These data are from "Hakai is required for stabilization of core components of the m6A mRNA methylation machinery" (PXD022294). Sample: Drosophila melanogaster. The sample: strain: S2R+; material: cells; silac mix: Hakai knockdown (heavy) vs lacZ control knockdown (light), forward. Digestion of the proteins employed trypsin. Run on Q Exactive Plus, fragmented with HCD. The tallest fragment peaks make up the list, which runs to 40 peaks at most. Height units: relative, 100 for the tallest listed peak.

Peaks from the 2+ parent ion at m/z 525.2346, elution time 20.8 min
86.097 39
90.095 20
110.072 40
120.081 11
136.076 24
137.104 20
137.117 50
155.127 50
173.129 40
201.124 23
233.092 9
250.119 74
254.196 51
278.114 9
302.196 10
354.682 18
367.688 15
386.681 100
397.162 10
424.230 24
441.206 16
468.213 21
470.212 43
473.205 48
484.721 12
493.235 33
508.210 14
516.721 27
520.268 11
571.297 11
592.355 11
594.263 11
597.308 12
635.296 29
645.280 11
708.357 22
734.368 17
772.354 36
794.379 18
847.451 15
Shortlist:
1) NYHDAM[+15.9949]FK[+8.0142] [99%]
Modifications: oxidation on M6 and a heavy SILAC label on K8 | Formula: C40[13C]6H64N10[15N]2O14S | Source protein: Eukaryotic translation initiation factor 3 subunit L (eIF3l, Q9VTU4) | Precursor neutral mass: 1048.455 Da
Explained peaks: 110.072: imm H, 120.081: imm F, 136.076: imm Y, 137.117: y1-H2O, 155.127: y1, 250.119: a2, 278.114: b2, 302.196: y2, 354.682: y6-CH4SO^2, 386.681: y6^2, 397.162: b3-H2O, 468.213: y7^2, 493.235: p-CH4SO^2, 516.721: p-NH3^2, 520.268: y4, 571.297: y5-CH4SO, 635.296: y5, 708.357: y6-CH4SO, 772.354: y6